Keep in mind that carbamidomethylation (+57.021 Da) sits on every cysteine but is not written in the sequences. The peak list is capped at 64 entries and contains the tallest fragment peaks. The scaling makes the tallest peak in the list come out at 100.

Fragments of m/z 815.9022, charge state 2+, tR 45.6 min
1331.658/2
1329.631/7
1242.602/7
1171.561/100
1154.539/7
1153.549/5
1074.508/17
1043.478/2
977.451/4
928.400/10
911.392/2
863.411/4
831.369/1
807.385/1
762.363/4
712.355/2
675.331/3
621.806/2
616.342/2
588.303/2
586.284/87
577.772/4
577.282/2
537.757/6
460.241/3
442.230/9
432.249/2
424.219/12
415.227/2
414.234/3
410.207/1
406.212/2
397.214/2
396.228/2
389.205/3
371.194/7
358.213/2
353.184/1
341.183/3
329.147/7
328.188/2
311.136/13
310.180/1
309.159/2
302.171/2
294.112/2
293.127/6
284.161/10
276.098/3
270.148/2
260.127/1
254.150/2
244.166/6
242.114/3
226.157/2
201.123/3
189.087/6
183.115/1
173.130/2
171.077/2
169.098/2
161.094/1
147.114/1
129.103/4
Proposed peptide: unidentified

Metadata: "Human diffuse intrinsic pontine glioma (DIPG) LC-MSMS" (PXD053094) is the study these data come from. The specimen is from Homo sapiens. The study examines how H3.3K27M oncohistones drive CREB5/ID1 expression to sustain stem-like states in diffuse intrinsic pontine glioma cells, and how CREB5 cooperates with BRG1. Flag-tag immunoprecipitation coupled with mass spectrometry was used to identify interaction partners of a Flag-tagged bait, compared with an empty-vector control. The sample: material: anti-Flag immunoprecipitate from whole-cell lysate; extract: Flag affinity pull-down, SDS-PAGE gel bands. Cleaved with trypsin. MS/MS on Q Exactive HF, fragmentation by HCD.